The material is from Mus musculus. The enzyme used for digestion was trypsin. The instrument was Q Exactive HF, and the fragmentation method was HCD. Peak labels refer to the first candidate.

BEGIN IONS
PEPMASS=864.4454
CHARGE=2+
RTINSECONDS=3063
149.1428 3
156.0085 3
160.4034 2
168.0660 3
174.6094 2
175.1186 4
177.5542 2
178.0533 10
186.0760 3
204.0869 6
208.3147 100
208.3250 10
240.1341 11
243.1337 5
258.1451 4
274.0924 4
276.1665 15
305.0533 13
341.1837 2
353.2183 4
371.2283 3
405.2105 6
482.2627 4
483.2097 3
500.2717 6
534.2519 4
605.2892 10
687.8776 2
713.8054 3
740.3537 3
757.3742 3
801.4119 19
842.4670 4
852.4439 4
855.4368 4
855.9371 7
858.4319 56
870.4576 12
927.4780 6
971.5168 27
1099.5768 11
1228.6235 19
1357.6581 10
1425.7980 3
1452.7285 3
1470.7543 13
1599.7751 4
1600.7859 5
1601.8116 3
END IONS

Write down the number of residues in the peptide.
15 amino acid residues.

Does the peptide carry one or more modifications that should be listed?
The answer is no.

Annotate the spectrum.
y1 175.1186
b2-H2O 240.1341
internal-EL 243.1337
b2 258.1451
y2 276.1665
b3-H2O 353.2183
b3 371.2283
y3 405.2105
b4-H2O 482.2627
b4 500.2717
y4 534.2519
y5 605.2892
b6-NH3 740.3537
b6 757.3742
y7 801.4119
a7 842.4670
b7-H2O 852.4439
prec-H2O++ 855.4368
prec-NH3++ 855.9371
y8 858.4319
b7 870.4576
b8 927.4780
y9 971.5168
y10 1099.5768
y11 1228.6235
y12 1357.6581
b13 1452.7285
y13 1470.7543
y14 1599.7751
y14 13C 1600.7859

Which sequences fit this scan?
KELEEQLGPVAEETR
How sure: 99%
Not ruled out: none

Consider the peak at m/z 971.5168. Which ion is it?
m/z 971.5168 represents y9, namely the last 9 residues (LGPVAEETR), charge 1+.